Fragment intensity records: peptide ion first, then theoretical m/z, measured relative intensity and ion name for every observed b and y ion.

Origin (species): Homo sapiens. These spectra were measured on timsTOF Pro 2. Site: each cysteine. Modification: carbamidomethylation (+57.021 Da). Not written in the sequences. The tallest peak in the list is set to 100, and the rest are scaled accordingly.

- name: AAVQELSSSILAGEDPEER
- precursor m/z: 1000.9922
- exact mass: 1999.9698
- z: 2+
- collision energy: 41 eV
# Ion m/z	Abund	label
304.162	33	y2
499.251	35	b5
530.257	72	y4
612.335	45	b6
645.284	67	y5
699.367	38	b7
774.326	29	y6
786.399	17	b8
831.348	52	y7
873.431	6	b9
902.385	100	y8
986.515	29	b10
1015.469	43	y9
1099.599	22	b11
1128.553	51	y10
1170.636	13	b12
1215.585	14	y11
1302.617	28	y12
1389.649	8	y13
1471.728	17	b15
1502.733	13	y14
1631.776	13	y15

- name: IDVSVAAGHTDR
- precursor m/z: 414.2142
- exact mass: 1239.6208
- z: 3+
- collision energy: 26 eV
# Ion m/z	Abund	label
391.194	55	y3
415.219	25	b4
476.248	46	b10(2+)
585.274	42	y5
656.311	38	y6
713.383	72	b8
727.348	12	y7
826.417	100	y8
913.449	35	y9

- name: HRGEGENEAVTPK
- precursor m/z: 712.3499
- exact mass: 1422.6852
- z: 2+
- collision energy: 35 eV
# Ion m/z	Abund	label
244.166	94	y2
294.167	74	b2
345.213	100	y3
515.319	54	y5
666.295	69	b6
780.338	60	b7
980.418	15	b9
1079.486	77	b10
1130.532	15	y11
1180.534	93	b11

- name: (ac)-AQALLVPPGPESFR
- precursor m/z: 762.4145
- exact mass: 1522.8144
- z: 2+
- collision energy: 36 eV
# Ion m/z	Abund	label
313.151	34	b3
322.187	20	y2
409.219	18	y3
426.235	48	b4
539.319	93	b5
635.315	12	y5
638.387	37	b6
692.336	11	y6
789.389	8	y7
886.442	100	y8
985.510	27	y9
1098.594	17	y10
1211.678	4	y11

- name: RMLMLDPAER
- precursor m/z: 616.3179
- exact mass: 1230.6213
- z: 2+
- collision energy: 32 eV
# Ion m/z	Abund	label
304.162	14	y2
375.199	2	y3
472.251	100	y4
645.357	11	b5
700.362	2	y6
760.384	45	b6
831.403	13	y7
928.474	5	b8
944.487	8	y8
1057.517	5	b9
1075.527	13	y9

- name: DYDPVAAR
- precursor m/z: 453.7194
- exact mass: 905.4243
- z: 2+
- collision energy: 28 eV
# Ion m/z	Abund	label
246.156	3	y2
279.098	2	b2
317.193	12	y3
394.124	6	b3
416.262	12	y4
513.314	100	y5
628.341	47	y6
661.283	4	b6
791.405	6	y7

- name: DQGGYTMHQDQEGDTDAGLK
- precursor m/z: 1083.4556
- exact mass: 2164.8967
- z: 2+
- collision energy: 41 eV
# Ion m/z	Abund	label
604.330	100	y6
753.287	63	b7
890.346	44	b8
1033.480	69	y10
1133.432	18	b10
1148.507	36	y11
1447.554	34	b13
1544.665	51	y14

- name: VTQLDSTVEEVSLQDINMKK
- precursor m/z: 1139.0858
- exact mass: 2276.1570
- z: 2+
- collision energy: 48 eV
# Ion m/z	Abund	label
557.293	15	b5
633.375	29	y5
644.325	39	b6
745.373	100	b7
748.402	98	y6
973.484	15	b9
989.545	35	y8
1076.577	70	y9
1175.645	73	y10
1201.595	48	b11
1433.730	60	y12
1532.799	12	y13

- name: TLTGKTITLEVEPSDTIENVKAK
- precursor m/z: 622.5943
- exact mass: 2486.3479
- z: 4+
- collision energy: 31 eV
# Ion m/z	Abund	label
215.139	21	b2
218.150	23	y2
316.187	17	b3
346.245	12	y3
445.313	16	y4
451.769	14	y8(2+)
501.303	24	b5
509.282	16	y9(2+)
529.808	28	b10(2+)
552.798	29	y10(2+)
559.356	10	y5
579.342	18	b11(2+)
601.325	100	y11(2+)
602.351	16	b6
665.846	16	y12(2+)
688.399	22	y6
715.380	32	y13(2+)
715.435	3	b7
779.902	18	y14(2+)
801.483	20	y7
816.483	19	b8
886.967	17	y16(2+)
902.531	23	y8
929.567	20	b9
994.033	16	y18(2+)
1017.557	11	y9
1058.609	14	b10
1071.562	10	b20(2+)
1086.592	3	y20(2+)
1104.589	13	y10
1157.678	16	b11
1201.642	16	y11
1286.720	3	b12
1330.685	14	y12